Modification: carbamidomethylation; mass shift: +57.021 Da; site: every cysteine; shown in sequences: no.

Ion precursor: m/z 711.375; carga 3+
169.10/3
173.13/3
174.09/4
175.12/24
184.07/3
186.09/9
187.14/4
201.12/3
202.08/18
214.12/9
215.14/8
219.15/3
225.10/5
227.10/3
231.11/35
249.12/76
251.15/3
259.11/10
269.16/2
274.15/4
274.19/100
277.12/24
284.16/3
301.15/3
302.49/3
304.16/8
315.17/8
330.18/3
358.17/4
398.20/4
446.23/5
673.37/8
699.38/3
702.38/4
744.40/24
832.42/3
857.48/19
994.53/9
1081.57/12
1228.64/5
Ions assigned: y1 175.12, y2 274.19, y4 446.23, y6 673.37, y7 744.40, y8 857.48, y9 994.53, y10 1081.57, y11 1228.64, b2 277.12, b2-H2O 259.11, b3-H2O 358.17, a2 249.12, int(SL-CO) 173.13, int(NS-CO) 174.09, int(NS-H2O) 184.07, int(LT-CO) 187.14, int(SL) 201.12, int(NS) 202.08, int(VN) 214.12, int(LT) 215.14, int(SH) 225.10, int(HL) 251.15, int(VNS) 301.15, int(NSL) 315.17
Best candidate: EFVNSLTLFSHLANIGDVR (near certain, 99%)
Mods: none
Theoretical neutral mass: 2131.1062 Da
Intensity explained: 81%
Bond coverage: 10 of 18
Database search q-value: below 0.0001
Observed mass: 2131.103 Da
Order not fixed by the main ion series: E1-F2, V3-L8, N14-I15, G16-D17

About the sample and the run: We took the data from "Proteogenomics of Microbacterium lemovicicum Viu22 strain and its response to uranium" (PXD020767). Material from Microbacterium sp. LEw-1055 was analysed. Conditions of this sample: strain: Viu22. Enzyme used for proteolysis: trypsin. Instrument: Q Exactive HF.